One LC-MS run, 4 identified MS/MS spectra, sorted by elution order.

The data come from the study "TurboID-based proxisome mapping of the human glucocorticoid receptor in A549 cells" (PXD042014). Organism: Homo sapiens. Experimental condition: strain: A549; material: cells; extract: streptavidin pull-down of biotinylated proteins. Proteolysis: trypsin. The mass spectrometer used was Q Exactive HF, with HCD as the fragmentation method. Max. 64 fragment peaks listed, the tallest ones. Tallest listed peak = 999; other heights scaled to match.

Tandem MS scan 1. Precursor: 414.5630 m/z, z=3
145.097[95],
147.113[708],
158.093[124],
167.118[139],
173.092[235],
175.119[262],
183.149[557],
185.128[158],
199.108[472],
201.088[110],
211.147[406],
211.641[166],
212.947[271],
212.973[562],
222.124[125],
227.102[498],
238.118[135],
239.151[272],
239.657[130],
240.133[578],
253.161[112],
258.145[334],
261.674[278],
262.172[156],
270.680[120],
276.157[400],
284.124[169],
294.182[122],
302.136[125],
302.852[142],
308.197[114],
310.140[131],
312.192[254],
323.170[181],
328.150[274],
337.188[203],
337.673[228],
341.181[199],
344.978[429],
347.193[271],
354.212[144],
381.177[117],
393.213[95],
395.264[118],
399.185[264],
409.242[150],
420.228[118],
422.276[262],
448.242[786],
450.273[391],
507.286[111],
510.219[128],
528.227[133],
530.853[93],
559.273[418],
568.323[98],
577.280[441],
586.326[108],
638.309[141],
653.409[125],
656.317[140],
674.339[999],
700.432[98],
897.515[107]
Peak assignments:
y1	147.113
y2	276.157
y3	347.193
y4	448.242
y5	577.280
y6	674.339
y6²⁺	337.673
b3	354.212
y2-H2O	258.145
y5-H2O	559.273
b2-H2O	239.151
b2-NH3	240.133
b3-NH3	337.188
b4-NH3	450.273
int. ETA-H2O	284.124
int. PIT-H2O	294.182
int. ETA	302.136
int. TPE-H2O	310.140
int. PIT	312.192
int. TPE	328.150
Sequence: QKPITPETAEK, 99%
Chemical formula: C54H92N14O19; Bond coverage: 7 of 10; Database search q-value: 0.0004; Protein's organism: Homo sapiens

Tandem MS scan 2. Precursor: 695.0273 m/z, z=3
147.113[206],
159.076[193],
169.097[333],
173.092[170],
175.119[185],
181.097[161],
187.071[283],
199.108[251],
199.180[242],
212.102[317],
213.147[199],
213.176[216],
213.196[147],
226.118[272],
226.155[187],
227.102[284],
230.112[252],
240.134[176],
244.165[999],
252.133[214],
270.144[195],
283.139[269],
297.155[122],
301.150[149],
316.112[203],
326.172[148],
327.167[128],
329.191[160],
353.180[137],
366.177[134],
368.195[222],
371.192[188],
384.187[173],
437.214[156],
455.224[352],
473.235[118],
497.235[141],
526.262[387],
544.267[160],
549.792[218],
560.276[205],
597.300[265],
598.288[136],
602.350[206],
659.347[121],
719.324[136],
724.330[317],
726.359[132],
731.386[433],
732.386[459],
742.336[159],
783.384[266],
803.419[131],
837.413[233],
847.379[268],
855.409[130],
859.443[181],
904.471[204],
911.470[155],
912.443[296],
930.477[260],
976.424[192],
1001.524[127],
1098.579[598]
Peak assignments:
y1	147.113
y2	244.165
y6	602.350
y7	731.386
y8	859.443
y10	1001.524
y11	1098.579
y11²⁺	549.792
b3	230.112
b4	301.150
b6	473.235
b7	544.267
y2-H2O	226.155
b3-H2O	212.102
b4-H2O	283.139
b6-H2O	455.224
b7-H2O	526.262
b8-H2O	597.300
int. AAP	240.134
int. APT-H2O	252.133
int. APT	270.144
int. PAAQ	368.195
int. PTAT	371.192
int. PAAQE	497.235
Sequence: AASAATAAPTATPAAQESGTIPK, 99%
Chemical formula: C88H147N25O33; Bond coverage: 11 of 22; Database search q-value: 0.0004; Protein's organism: Homo sapiens

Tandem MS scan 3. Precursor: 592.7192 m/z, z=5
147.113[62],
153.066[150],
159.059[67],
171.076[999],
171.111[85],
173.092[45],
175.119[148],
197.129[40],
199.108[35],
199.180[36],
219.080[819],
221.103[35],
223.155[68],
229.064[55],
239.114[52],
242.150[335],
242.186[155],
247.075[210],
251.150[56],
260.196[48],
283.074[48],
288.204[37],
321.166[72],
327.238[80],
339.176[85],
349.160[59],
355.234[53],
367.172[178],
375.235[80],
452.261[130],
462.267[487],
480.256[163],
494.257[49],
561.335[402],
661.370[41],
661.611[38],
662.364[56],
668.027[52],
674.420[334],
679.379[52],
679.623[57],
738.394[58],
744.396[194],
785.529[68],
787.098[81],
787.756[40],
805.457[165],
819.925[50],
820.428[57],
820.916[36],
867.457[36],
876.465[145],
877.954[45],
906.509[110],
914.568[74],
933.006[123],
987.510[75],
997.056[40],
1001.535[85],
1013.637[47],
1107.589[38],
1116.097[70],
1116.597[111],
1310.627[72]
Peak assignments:
y1	175.119
y2	288.204
y3	375.235
y4	462.267
y5	561.335
y6	674.420
y7	805.457
y8	906.509
b4	367.172
b5	480.256
b4-H2O	349.160
b13-NH3	1310.627
a4	339.176
a5	452.261
int. AGL	242.150
int. AGLL	355.234
Sequence: AGTHILCIKDM(+15.99)AGLLKPTACTMLVSSLR, 90%
Chemical formula: C127H223N35O37S4; Bond coverage: 10 of 27; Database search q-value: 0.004; Protein's organism: Homo sapiens

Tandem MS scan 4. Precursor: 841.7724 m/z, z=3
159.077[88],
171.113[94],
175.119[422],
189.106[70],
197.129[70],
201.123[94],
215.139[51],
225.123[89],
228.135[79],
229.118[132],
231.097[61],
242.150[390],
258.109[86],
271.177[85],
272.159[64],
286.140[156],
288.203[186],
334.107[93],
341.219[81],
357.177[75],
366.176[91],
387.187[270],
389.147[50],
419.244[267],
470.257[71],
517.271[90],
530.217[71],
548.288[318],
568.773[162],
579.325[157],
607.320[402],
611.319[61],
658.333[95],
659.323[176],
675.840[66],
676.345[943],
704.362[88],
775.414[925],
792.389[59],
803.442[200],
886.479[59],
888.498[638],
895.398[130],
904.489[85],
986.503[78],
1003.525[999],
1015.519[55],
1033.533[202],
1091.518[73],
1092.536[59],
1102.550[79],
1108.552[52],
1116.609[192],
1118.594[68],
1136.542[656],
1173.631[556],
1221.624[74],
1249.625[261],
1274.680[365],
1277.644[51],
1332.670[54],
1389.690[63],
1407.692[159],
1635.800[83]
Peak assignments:
y1	175.119
y2	288.203
y3	419.244
y4	548.288
y5	676.345
y6	775.414
y7	888.498
y8	1003.525
y9	1116.609
y10	1173.631
y11	1274.680
b2	242.150
b3	341.219
b4	470.257
b5	607.320
b7	803.442
b8	904.489
b9	1033.533
b9²⁺	517.271
b10	1136.542
b10²⁺	568.773
b11	1249.625
b12²⁺	675.840
b13	1407.692
b15	1635.800
y2-NH3	271.177
y5-H2O	658.333
y5-NH3	659.323
y8-NH3	986.503
b2-NH3	225.123
b8-H2O	886.479
b9-H2O	1015.519
b12-H2O	1332.670
b13-H2O	1389.690
a5	579.325
a10	1108.552
a11	1221.624
int. TG	159.077
int. GL	171.113
int. PV	197.129
int. VT	201.123
int. IT	215.139
int. QV	228.135
int. VE	229.118
int. TE	231.097
int. QE	258.109
int. ITG	272.159
int. GLD	286.140
int. TEC	334.107
int. QVE	357.177
int. VEH	366.176
int. TGLD	387.187
int. QEM	389.147
Sequence: LQVEHPVTECITGLDLVQEMIR, 99%
Chemical formula: C109H183N29O35S2; Bond coverage: 19 of 21; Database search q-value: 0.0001; Protein's organism: Homo sapiens